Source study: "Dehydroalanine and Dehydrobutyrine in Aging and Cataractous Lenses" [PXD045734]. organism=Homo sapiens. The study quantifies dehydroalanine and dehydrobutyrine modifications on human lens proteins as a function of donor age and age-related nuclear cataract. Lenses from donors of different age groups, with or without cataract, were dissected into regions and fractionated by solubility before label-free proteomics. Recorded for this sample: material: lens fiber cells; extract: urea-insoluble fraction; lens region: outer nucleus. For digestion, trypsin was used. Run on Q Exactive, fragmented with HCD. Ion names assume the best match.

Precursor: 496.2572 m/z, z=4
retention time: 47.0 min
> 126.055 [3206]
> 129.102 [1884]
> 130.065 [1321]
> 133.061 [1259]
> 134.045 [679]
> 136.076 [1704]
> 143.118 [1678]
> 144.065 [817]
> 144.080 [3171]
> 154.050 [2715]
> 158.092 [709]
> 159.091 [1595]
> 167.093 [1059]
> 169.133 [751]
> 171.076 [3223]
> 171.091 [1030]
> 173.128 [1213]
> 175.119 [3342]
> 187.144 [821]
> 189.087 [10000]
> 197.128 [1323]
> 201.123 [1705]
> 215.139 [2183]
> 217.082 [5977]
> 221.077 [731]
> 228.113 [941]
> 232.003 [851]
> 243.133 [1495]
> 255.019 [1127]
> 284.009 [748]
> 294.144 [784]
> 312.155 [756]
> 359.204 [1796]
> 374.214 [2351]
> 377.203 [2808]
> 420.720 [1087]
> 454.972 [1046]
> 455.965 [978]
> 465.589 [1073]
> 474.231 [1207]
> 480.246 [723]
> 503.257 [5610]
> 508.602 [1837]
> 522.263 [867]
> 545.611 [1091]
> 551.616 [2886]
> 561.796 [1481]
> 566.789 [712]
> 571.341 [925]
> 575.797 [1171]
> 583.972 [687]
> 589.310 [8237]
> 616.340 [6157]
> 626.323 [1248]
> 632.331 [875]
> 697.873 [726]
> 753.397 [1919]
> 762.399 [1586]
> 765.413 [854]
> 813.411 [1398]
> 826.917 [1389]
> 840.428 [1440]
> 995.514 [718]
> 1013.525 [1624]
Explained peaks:
158.092	y1-NH3
173.128	internal LS-CO
175.119	y1
189.087	a2
201.123	internal LS
215.139	internal Q[+0.9840]L-CO
217.082	b2
243.133	internal Q[+0.9840]L
312.155	b3-H2O
374.214	y3
377.203	y6++
420.720	y7++
465.589	y12+++
503.257	y4
508.602	y13+++
551.616	y14+++
589.310	y15+++
616.340	y5
632.331	y16+++
697.873	y12++
753.397	y6
762.399	y13++
826.917	y14++
840.428	y7
Suggested sequence: SQ[+0.9840]LEEGREVLSHLQ[+0.9840]AQR [95%]
Chemical formula: C82H136N26O31; Intensity explained: 56%; Protein's organism: Homo sapiens; Measured neutral mass: 1981.000 Da; Order not shown by the fragments: G6-L10, A15-Q16